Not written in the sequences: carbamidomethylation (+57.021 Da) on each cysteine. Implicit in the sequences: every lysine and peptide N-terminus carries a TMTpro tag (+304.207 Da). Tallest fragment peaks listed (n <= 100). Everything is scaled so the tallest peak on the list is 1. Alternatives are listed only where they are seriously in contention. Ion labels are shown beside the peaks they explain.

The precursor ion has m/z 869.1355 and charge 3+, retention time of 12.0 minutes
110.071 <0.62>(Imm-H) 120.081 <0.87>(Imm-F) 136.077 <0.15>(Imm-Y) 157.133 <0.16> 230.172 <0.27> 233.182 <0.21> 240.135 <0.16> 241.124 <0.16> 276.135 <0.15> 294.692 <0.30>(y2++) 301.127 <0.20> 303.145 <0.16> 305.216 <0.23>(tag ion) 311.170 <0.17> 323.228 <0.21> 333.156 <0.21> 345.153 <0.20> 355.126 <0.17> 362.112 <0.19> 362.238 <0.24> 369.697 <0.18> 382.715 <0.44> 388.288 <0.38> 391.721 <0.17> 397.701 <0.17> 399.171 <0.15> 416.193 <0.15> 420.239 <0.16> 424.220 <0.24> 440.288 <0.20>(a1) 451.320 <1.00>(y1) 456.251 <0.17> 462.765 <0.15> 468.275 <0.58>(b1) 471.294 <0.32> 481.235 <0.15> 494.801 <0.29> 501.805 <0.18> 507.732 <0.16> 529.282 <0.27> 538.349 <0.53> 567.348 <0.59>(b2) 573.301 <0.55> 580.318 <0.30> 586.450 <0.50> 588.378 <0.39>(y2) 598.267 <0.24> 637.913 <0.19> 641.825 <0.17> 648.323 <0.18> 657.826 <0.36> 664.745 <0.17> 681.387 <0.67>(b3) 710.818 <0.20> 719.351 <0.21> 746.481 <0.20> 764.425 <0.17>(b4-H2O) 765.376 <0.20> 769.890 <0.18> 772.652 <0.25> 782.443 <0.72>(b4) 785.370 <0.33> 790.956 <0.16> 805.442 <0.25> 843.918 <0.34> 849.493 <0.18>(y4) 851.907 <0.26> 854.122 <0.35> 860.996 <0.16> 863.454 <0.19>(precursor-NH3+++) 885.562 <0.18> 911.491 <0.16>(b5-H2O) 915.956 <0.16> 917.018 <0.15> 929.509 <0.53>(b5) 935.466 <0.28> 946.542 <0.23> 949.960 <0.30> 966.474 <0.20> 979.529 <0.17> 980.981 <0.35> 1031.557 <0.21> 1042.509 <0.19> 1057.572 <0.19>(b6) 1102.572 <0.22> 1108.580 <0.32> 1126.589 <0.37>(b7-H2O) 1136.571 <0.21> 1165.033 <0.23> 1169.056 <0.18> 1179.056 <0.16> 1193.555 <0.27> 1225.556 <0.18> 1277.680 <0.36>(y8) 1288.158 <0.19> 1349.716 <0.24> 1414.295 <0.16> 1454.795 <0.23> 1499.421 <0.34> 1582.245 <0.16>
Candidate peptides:
* YVNTFQSIAGLEENFHK, probability 0.99
PTMs: only the fixed ones; Theoretical neutral mass: 2604.3833 Da; Error: +0.5 ppm; Matched intensity: 32%; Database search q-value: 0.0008; Observed mass: 2604.385 Da; Specificity: one end was not made by the enzyme; Residues whose order the peaks leave open: S7-A9, G10-E13, N14-F15

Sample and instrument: The biological material was derived from Homo sapiens. Experimental condition: run type: fraction series; material: spinal cord tissue; extract: high-pH reversed-phase peptide fraction; fraction: 06. Proteins were cut into peptides with trypsin. Which instrument and fragmentation? Orbitrap Astral and HCD.